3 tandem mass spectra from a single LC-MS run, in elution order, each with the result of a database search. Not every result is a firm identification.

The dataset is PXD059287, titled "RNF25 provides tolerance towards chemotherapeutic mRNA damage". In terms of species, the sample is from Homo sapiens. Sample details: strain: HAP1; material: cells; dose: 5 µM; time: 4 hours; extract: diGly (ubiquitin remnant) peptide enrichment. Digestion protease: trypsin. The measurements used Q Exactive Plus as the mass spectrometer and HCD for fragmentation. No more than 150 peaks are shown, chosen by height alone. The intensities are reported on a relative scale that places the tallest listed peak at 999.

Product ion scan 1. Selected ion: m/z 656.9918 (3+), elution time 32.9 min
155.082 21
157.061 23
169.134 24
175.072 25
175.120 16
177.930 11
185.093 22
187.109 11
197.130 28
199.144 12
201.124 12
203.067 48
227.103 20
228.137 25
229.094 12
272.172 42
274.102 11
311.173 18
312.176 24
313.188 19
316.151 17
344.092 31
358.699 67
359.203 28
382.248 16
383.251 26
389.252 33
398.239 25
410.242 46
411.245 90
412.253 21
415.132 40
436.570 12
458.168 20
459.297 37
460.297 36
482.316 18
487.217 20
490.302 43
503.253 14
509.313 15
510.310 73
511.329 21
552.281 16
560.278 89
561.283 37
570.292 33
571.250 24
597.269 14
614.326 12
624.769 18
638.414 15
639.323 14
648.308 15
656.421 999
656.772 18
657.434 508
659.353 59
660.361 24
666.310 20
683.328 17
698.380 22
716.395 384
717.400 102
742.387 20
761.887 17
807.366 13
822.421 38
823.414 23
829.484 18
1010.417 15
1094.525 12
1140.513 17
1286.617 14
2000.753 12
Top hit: SDLNGPVDNNNIPETK[GG]K
Conf.: 0.85
Other contenders: SDLNGPVDNNNIPETKK[GG] (prob. 0.10)
Same sequence; the site is what is uncertain.
Modifications: a diglycine remnant of ubiquitin on K16 | Share of listed intensity explained: 24%
What each peak is (top candidate): 389.252 -> y2, 490.302 -> y3, 716.395 -> y5, 358.699 -> y5++, 829.484 -> y6, 1286.617 -> y10, 203.067 -> b2, 316.151 -> b3, 487.217 -> b5, 683.328 -> b7, 1140.513 -> b11, 698.380 -> y5-H2O, 761.887 -> y13-NH3++, 666.310 -> b7-NH3, 175.072 -> a2, 570.292 -> int PETK[GG], 359.203 -> y5++ iso1, 717.400 -> y5 iso1

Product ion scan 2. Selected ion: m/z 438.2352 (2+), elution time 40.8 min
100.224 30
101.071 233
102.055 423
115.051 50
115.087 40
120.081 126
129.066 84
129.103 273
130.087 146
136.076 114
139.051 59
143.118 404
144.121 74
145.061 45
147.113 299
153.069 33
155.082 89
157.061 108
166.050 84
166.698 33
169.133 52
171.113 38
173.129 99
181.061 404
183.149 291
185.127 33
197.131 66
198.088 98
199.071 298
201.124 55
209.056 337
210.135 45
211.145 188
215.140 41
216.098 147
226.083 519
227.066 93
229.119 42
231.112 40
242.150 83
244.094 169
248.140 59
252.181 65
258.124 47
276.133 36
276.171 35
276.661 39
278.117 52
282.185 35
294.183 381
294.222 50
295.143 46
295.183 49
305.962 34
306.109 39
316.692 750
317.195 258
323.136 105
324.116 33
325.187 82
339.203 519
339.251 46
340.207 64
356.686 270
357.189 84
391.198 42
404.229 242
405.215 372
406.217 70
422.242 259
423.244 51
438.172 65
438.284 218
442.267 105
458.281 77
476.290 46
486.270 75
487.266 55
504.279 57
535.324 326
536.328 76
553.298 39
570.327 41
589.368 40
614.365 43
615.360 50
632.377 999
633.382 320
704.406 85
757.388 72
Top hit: ENPLQFK
Conf.: 0.90
Modifications: none | Share of listed intensity explained: 63%
What each peak is: 147.113 -> y1, 294.183 -> y2, 422.242 -> y3, 535.324 -> y4, 632.377 -> y5, 316.692 -> y5++, 244.094 -> b2, 129.103 -> y1-H2O, 130.087 -> y1-NH3, 276.171 -> y2-H2O, 404.229 -> y3-H2O, 405.215 -> y3-NH3, 226.083 -> b2-H2O, 227.066 -> b2-NH3, 323.136 -> b3-H2O, 324.116 -> b3-NH3, 102.055 -> a1, 216.098 -> a2, 183.149 -> int PL-CO, 211.145 -> int PL, 242.150 -> int LQ, 248.140 -> int QF-CO, 276.133 -> int QF, 325.187 -> int NPL, 339.203 -> int PLQ, 486.270 -> int PLQF, 101.071 -> immonium Q, 120.081 -> immonium F, 295.183 -> y2 iso1, 317.195 -> y5++ iso1, 340.207 -> int PLQ iso1, 406.217 -> y3-NH3 iso1, 423.244 -> y3 iso1, 536.328 -> y4 iso1, 633.382 -> y5 iso1

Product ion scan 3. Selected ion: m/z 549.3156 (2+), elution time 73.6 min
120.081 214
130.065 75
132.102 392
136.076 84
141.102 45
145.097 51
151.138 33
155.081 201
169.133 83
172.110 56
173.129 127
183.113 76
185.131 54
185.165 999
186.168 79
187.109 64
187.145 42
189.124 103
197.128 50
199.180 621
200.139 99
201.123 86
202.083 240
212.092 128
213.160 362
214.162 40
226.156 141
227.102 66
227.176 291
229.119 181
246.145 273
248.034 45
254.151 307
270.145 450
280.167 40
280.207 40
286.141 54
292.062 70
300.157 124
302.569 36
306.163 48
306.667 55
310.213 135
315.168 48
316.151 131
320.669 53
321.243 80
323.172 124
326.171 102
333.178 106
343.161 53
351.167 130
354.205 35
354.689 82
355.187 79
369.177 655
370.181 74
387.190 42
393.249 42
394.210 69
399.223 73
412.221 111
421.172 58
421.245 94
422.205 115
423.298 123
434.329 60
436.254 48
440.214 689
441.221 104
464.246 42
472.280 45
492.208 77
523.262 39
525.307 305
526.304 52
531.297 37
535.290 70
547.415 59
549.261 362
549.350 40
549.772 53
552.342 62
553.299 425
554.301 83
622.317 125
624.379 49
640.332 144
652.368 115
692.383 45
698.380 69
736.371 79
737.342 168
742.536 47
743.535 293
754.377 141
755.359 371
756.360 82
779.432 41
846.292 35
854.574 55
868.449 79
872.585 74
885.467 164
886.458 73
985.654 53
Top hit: VLPGVDALSNI
Conf.: 0.80
What each peak is: 132.102 -> y1, 246.145 -> y2, 333.178 -> y3, 885.467 -> y9, 213.160 -> b2, 310.213 -> b3, 652.368 -> b7, 229.119 -> y2-NH3, 315.168 -> y3-H2O, 316.151 -> y3-NH3, 868.449 -> y9-NH3, 185.165 -> a2, 254.151 -> int PGV, 286.141 -> int VDA, 300.157 -> int DAL, 343.161 -> int GVDA, 369.177 -> int PGVD, 387.190 -> int DALS, 399.223 -> int VDAL, 440.214 -> int PGVDA, 553.299 -> int PGVDAL, 186.168 -> a2 iso1, 214.162 -> b2 iso1, 370.181 -> int PGVD iso1, 441.221 -> int PGVDA iso1, 554.301 -> int PGVDAL iso1